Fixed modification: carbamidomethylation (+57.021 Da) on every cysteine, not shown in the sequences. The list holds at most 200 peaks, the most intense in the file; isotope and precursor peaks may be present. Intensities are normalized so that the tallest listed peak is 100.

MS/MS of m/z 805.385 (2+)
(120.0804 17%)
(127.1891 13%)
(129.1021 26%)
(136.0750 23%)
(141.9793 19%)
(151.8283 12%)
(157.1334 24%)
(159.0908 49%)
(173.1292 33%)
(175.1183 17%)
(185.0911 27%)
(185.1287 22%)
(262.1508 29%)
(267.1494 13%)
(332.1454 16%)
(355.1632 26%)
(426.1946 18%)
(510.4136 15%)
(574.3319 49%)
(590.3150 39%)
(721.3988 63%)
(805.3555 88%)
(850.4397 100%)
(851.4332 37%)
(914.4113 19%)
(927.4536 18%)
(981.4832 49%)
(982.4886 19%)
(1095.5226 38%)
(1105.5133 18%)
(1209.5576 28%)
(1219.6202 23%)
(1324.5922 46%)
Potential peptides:
1) ALTDNNMEFAQISR (99%)
Modifications: none
Formula: C67H108N20O24S
Intensity explained: 48%
Cleavages seen: 10 of 13
Protein match: E3 ubiquitin-protein ligase SHPRH (SHPRH, Q149N8)
Protein positions: 1547-1560
Taxon: Homo sapiens
Measured neutral mass: 1608.755 Da
What each peak is:
ion	m/z
y1	175.1183
y2	262.1508
y5	574.3319
y6	721.3988
y7	850.4397
y8	981.4832
y9	1095.5226
y10	1209.5576
y11	1324.5922
b2	185.1287
a2	157.1334
F immonium	120.0804
y8 13C	982.4886

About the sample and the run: The origin of the sample is Homo sapiens. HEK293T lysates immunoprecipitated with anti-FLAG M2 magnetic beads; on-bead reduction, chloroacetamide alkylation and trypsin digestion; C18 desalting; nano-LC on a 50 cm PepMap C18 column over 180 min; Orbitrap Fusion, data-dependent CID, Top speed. Sample details: strain: HEK293T; material: cells; genotype: 3x-FLAG-viperin overexpression; treatment: anti-FLAG pull-down; extract: anti-FLAG immunoprecipitation. The peptides result from digestion with trypsin. Fragment spectra were generated by HCD and measured on Orbitrap Fusion.